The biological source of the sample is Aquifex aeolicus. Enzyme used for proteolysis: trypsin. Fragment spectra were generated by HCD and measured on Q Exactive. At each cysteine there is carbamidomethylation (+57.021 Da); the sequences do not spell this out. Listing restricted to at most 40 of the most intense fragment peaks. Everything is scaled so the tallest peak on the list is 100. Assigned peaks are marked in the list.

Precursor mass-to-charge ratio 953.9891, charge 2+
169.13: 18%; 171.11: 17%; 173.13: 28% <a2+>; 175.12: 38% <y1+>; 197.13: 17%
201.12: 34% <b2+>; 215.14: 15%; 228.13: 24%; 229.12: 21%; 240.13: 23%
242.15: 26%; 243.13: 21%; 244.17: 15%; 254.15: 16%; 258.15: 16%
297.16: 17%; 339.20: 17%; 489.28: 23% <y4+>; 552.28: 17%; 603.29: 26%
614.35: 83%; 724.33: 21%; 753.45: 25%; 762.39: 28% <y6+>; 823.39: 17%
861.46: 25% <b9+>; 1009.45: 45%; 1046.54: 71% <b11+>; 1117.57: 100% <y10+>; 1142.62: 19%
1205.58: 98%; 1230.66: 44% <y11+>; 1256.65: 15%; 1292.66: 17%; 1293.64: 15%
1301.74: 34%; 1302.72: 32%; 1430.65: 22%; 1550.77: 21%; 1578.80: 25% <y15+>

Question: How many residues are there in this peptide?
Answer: Peptide length = 18 residues.

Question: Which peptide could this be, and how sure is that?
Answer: TVQGGYAIAGQVCISVQR
Match confidence: confident, 99%
Probably mixed in: LQPYAAYDEVEFDIPVGEVGDVYDR [z=3] - b2+ 242.15, b3+ 339.20, y4+ 552.28, y6+ 724.33, y7+ 823.39, y11+ 1205.58